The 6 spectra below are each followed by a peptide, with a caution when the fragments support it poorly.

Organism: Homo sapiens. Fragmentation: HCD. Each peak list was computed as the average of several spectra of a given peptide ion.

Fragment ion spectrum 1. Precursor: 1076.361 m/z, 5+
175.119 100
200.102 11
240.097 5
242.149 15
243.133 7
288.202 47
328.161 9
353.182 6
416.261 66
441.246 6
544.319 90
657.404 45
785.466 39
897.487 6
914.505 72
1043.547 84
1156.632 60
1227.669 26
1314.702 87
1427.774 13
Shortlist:
1. AKAQAEREAKELQQRM(ox)QEEVVRREEAAVDAQQQKRSIQEELQQLR 0.60
Ion assignments:
- 175.12: y1
- 288.20: y2
- 416.26: y3
- 544.32: y4
- 657.40: y5
- 1043.55: y8
- 1156.63: y9
- 200.10: int. AQ
- 242.15: int. LQ
- 243.13: int. EL
- 328.16: int. AQQ

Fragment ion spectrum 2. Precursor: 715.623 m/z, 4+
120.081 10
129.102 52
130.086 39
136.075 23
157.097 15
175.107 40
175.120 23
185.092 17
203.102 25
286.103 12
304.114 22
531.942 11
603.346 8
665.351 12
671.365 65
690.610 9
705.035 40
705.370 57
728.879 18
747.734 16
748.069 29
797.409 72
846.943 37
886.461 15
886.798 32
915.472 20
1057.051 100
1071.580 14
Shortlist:
1. TTSDTLKPSVHVHDNRPASNVVVTER 0.90
Cleavages seen: 11 of 25
Ion assignments:
- 175.12: y1
- 603.35: y5
- 1071.58: y10
- 671.37: y12 2+
- 728.88: y13 2+
- 797.41: y14 2+
- 531.94: y14 3+
- 846.94: y15 2+
- 915.47: y16 2+
- 1057.05: y19 2+
- 705.04: y19 3+
- 747.73: y20 3+
- 886.46: y24 3+
- 203.10: b2
- 185.09: b2-H2O
- 175.11: a2
- 286.10: int. TSD-H2O
- 304.11: int. TSD
- 705.37: y19 3+ 13C
- 748.07: y20 3+ 13C
- 886.80: y24 3+ 13C

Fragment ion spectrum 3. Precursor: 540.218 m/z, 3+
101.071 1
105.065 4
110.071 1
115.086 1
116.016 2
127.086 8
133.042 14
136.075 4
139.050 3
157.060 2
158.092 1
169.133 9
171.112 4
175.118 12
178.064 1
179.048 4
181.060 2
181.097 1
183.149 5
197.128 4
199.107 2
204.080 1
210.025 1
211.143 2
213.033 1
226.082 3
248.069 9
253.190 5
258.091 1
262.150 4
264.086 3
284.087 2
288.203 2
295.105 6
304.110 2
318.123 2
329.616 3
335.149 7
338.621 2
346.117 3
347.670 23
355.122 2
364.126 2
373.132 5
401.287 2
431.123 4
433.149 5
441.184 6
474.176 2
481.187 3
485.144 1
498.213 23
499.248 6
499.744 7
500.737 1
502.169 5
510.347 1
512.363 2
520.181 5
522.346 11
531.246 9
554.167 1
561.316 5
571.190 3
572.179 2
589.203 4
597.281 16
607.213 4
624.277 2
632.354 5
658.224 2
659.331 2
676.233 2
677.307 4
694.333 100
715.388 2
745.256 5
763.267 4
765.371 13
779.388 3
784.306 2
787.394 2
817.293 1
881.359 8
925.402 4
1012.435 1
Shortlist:
1. SC(cam)GQSSSC(cam)APVYC(cam)R 0.99
Cleavages seen: 11 of 13
Ion assignments:
- 175.12: y1
- 335.15: y2
- 498.21: y3
- 597.28: y4
- 694.33: y5
- 347.67: y5 2+
- 765.37: y6
- 925.40: y7
- 1012.44: y8
- 248.07: b2
- 433.15: b4
- 520.18: b5
- 607.21: b6
- 158.09: y1-NH3
- 318.12: y2-NH3
- 481.19: y3-NH3
- 677.31: y5-NH3
- 502.17: b5-H2O
- 589.20: b6-H2O
- 676.23: b7-H2O
- 169.13: int. PV-CO
- 197.13: int. PV
- 346.12: int. C(cam)GQ
- 101.07: Q immonium
- 133.04: C(cam) immonium
- 136.08: Y immonium

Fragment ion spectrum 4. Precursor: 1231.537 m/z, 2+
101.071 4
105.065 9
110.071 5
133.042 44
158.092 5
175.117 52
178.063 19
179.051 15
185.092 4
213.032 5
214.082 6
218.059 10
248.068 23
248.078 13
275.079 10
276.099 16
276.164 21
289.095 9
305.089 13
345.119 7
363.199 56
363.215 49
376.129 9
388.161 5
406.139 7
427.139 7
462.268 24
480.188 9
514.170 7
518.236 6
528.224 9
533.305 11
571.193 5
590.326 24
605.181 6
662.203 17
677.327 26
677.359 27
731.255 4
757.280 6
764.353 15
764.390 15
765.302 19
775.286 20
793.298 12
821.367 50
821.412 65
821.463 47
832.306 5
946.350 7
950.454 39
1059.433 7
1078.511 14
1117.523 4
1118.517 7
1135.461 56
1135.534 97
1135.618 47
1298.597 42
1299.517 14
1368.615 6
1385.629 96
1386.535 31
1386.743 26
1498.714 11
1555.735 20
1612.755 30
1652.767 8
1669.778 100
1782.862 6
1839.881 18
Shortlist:
1. SC(cam)GTGC(cam)GIGGGISYGQEGSSGAVSTR 0.99
Cleavages seen: 23 of 25
Ion assignments:
- 175.12: y1
- 276.16: y2
- 363.20: y3
- 462.27: y4
- 533.31: y5
- 590.33: y6
- 677.36: y7
- 764.39: y8
- 821.41: y9
- 950.45: y10
- 1078.51: y11
- 1135.53: y12
- 1298.60: y13
- 1385.63: y14
- 1498.71: y15
- 1555.74: y16
- 1612.76: y17
- 1669.78: y18
- 1782.86: y19
- 1839.88: y20
- 248.07: b2
- 305.09: b3
- 406.14: b4
- 793.30: b8
- 158.09: y1-NH3
- 1117.52: y12-H2O
- 1118.52: y12-NH3
- 1368.62: y14-NH3
- 605.18: b6-H2O
- 662.20: b7-H2O
- 775.29: b8-H2O
- 832.31: b9-H2O
- 946.35: b11-H2O
- 1059.43: b12-H2O
- 765.30: a8
- 218.06: int. C(cam)G
- 275.08: int. GC(cam)G
- 376.13: int. C(cam)GTG
- 388.16: int. GC(cam)GI
- 101.07: Q immonium
- 133.04: C(cam) immonium

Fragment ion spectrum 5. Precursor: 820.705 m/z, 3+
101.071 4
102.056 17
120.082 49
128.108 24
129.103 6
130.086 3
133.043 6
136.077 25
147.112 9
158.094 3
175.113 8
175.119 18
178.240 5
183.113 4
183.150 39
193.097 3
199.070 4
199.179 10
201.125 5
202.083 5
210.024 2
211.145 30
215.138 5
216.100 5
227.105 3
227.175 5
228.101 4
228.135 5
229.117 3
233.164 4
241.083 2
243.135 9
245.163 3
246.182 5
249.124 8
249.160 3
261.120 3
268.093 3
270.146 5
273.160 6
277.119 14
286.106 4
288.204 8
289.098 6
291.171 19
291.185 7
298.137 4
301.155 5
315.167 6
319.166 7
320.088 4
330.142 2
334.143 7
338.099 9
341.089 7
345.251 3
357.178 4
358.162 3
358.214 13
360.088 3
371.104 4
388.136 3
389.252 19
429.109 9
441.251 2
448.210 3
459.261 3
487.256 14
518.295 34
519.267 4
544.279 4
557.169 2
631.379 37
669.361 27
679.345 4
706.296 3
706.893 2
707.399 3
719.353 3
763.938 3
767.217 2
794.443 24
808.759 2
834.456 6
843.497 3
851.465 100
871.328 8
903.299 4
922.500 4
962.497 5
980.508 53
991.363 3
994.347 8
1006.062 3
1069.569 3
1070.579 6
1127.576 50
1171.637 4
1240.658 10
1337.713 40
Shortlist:
1. C(cam)EC(cam)C(cam)QSNLEPLFAGYIETLR 0.90
Cleavages seen: 9 of 19
Ion assignments:
- 175.12: y1
- 288.20: y2
- 389.25: y3
- 518.30: y4
- 631.38: y5
- 794.44: y6
- 851.47: y7
- 922.50: y8
- 1069.57: y9
- 158.09: y1-NH3
- 133.04: a1
- 315.17: int. SNL
- 330.14: int. QSN
- 357.18: int. NLE
- 358.21: int. PLF
- 487.26: int. EPLF
- 101.07: Q immonium
- 102.06: E immonium
- 120.08: F immonium
- 136.08: Y immonium

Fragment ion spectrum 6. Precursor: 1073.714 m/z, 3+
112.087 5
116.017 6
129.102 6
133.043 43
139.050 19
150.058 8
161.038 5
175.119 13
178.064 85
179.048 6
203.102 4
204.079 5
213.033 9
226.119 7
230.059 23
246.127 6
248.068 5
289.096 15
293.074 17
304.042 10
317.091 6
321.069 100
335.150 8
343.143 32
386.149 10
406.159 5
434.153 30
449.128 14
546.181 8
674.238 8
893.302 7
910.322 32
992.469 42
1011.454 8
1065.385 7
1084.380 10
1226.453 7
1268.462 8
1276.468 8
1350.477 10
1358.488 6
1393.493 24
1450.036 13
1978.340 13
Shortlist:
1. C(cam)C(cam)ISSC(cam)C(cam)RPSC(cam)C(cam)VSSC(cam)C(cam)KPQC(cam)C(cam)QSM 0.90
Cleavages seen: 8 of 24
Ion assignments:
- 150.06: y1
- 910.32: y7
- 1358.49: y10
- 1226.45: y19 2+
- 1393.49: y22 2+
- 1450.04: y23 2+
- 321.07: b2
- 434.15: b3
- 1084.38: b8
- 1268.46: b10
- 893.30: y7-NH3
- 133.04: a1
- 293.07: a2
- 406.16: a3
- 226.12: int. PQ
- 230.06: int. SC(cam)-H2O
- 248.07: int. SC(cam)
- 289.10: int. QC(cam)
- 386.15: int. PQC(cam)
- 449.13: int. QC(cam)C(cam)
- 546.18: int. PQC(cam)C(cam)
- 674.24: int. PQC(cam)C(cam)Q
- 112.09: R-NH3 immonium